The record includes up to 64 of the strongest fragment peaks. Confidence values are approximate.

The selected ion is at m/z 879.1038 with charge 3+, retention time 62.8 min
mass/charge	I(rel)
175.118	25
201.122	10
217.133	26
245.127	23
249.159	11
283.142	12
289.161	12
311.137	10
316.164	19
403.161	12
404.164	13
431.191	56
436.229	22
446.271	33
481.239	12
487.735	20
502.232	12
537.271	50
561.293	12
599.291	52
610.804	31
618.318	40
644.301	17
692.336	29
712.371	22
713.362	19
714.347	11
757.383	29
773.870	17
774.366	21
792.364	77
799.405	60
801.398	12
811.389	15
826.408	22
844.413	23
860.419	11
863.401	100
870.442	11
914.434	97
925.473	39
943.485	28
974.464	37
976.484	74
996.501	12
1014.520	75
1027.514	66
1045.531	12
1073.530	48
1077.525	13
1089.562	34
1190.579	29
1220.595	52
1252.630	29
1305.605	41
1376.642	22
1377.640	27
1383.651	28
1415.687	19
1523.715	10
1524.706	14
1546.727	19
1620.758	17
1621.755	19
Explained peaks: [(175.118, "y1"), (283.142, "internal FY-CO"), (311.137, "internal FY"), (446.271, "y4"), (487.735, "b9^2"), (537.271, "b10^2"), (561.293, "y5"), (610.804, "b11^2"), (618.318, "y6"), (692.336, "b12^2"), (773.870, "b13^2"), (774.366, "b13^2 iso1"), (792.364, "y7"), (860.419, "b8"), (863.401, "y8"), (974.464, "b9"), (976.484, "y9"), (1045.531, "a10"), (1073.530, "b10"), (1089.562, "y10"), (1220.595, "b11"), (1252.630, "y11"), (1383.651, "b12"), (1415.687, "y12"), (1546.727, "b13")]
Sequence: RPASEATFNVFYYLLAC(pam)GDGTLR [75%]; else LTHEYLSVAPFADYLDSIYFNR via the M+1 peak [10%]
Neutral mass: 2634.290 Da

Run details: Organism of origin: Homo sapiens. The sample: strain: HEK-293T; material: cells; genotype: Flag empty vector; treatment: anti-Flag immunoprecipitation; time: 48 h after transfection; extract: Flag M2-agarose pull-down, SDS-PAGE. Proteins were digested with trypsin. Instrument: Orbitrap Fusion Lumos (fragmentation by HCD).